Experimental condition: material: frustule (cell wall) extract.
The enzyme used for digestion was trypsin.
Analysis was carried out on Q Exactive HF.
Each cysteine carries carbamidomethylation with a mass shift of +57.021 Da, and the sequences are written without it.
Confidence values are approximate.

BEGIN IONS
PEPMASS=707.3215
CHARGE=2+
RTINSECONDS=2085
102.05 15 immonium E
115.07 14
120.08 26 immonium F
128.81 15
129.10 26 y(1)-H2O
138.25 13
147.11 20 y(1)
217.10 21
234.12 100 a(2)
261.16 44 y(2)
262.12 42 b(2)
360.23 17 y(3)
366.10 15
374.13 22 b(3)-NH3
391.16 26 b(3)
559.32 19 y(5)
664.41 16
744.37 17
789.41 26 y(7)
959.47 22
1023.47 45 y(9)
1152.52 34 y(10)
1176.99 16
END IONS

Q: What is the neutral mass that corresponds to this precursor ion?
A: Multiplying (m/z − 1.00728) by 2 gives a neutral mass of 1412.628 Da.

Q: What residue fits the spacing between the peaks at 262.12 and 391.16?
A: Gap 129.04: glutamate (E), residue mass 129.04.

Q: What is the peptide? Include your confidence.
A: {"NFESM(ox)TEAQVNK": "99%"}

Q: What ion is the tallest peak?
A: The peak at m/z 234.12 is a(2): the first 2 residues (NF), charge 1+, minus CO.

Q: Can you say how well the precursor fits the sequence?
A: The computed m/z is 707.3194; the error is therefore +3.0 ppm.